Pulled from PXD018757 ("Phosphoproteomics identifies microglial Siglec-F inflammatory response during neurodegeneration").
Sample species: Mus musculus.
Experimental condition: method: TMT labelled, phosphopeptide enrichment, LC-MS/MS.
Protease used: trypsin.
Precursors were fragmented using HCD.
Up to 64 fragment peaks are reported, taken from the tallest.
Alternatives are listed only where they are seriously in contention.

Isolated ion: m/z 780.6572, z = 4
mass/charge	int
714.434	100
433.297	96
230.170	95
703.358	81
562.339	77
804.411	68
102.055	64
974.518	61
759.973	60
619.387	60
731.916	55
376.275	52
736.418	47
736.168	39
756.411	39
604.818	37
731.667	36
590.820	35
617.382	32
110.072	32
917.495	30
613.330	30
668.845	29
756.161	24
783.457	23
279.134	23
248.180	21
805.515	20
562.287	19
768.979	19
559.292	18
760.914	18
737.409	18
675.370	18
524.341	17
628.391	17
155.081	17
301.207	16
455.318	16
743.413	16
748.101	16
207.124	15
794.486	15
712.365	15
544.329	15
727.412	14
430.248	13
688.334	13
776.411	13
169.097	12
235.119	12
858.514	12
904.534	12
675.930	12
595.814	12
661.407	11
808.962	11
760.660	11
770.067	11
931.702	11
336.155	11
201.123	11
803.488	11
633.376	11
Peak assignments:
376.275,y1
617.382,y4
714.434,y5
808.962,y11^2
301.207,b1
562.287,b3
675.370,b4
804.411,b5
917.495,b6
974.518,b7
604.818,b9^2
668.845,b10^2
783.457,y6-H3PO4
619.387,y8-H3PO4^2
675.930,y9-H3PO4^2
759.973,y11-H3PO4^2
595.814,b9-H2O^2
703.358,b11-H3PO4^2
756.161,parent-H3PO4^4
155.081,internal GP
169.097,internal PA
207.124,internal PH-CO
235.119,internal PH
455.318,internal PK[+229.1629]
102.055,imm. E
110.072,imm. H
230.170,intact tag
756.411,parent-H3PO4^4 13C
Likeliest peptide: [+229.1629]-AC[+57.0215]TLELGPHQS[+79.9663]PALPK[+229.1629]S[+79.9663]PPGSK[+229.1629] (very strong, 98%)
PTMs: a TMT 6/10/11-plex tag on the N-terminus, carbamidomethylation on C2, phosphorylation on S11, a TMT 6/10/11-plex tag on K16, phosphorylation on S17 and a TMT 6/10/11-plex tag on K22
Theoretical neutral mass: 3118.5896 Da
Error: +3.2 ppm
Share of listed intensity explained: 56%
Backbone bonds with an ion: 12 of 21
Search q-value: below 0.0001
From protein: FERM, ARHGEF and pleckstrin domain-containing protein 1 (Farp1, F8VPU2)
Residues: 417-438
Neutral mass: 3118.600 Da
Residues whose order the peaks leave open: C2-T3, P8-H9, P12-S17, P19-S21